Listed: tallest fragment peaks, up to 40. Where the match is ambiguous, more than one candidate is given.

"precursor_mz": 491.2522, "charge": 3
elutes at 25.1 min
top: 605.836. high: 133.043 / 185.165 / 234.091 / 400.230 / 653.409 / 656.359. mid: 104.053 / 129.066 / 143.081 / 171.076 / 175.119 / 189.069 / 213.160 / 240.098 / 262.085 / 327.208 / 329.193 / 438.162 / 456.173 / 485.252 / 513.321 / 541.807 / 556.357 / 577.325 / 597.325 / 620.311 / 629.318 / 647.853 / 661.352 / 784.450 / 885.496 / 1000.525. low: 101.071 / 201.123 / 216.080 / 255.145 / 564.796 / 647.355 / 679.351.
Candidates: {"C(cam)TGALRDGQLAGPR": "very strong, 99%"}
PTMs: carbamidomethylation on C1 | Formula: C59H102N22O20S | Theoretical neutral mass: 1470.7361 Da | Bonds covered: 7 of 13 | Taxon: Homo sapiens
Labelled peaks:
101.071 Q immonium
129.066 GA internal
133.043 a1
175.119 y1
234.091 a2
255.145 y2-17
262.085 b2
329.193 y3
400.230 y4
485.252 precursor-18^3
541.807 y10^2
577.325 y11^2
597.325 y12-17^2
605.836 y12^2
647.355 y13-18^2
647.853 y13-17^2
656.359 y13^2

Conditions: The sample analysed here came from Homo sapiens. Conditions of this sample: strain: HEK293T; medium: DMEM with 10% fetal calf serum and 2 mM glutamine; method: Q Exactive, HCD, label-free. The technique used to fragment the peptides was HCD.